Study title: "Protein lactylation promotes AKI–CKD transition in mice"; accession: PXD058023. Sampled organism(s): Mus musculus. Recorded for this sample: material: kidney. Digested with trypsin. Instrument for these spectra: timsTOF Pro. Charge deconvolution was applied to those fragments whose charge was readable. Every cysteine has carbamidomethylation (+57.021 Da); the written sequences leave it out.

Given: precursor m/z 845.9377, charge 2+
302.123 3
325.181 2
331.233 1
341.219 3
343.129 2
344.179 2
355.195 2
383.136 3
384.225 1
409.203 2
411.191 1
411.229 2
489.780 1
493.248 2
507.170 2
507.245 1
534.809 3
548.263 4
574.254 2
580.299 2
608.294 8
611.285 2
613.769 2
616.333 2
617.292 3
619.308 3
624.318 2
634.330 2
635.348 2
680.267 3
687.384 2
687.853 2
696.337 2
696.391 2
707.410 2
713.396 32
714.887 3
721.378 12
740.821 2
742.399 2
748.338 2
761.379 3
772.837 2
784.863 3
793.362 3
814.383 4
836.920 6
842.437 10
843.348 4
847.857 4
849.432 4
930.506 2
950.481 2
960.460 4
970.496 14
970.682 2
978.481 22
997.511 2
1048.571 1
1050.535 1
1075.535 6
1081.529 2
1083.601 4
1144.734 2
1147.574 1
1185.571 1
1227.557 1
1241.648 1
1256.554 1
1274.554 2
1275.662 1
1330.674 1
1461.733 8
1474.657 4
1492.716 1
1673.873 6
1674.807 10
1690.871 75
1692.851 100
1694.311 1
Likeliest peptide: YTEK[hydroxyisobutyryl]LQEPPASSVR (prob. 0.35)
Precursor neutral mass: 1689.861 Da
Ion assignments: 713.396 [y7] | 842.437 [y8] | 970.496 [y9] | 608.294 [b4] | 721.378 [b5] | 849.432 [b6] | 978.481 [b7] | 1075.535 [b8] | 960.460 [b7-H2O] | 580.299 [a4] | 950.481 [a7] | 1690.871 [parent]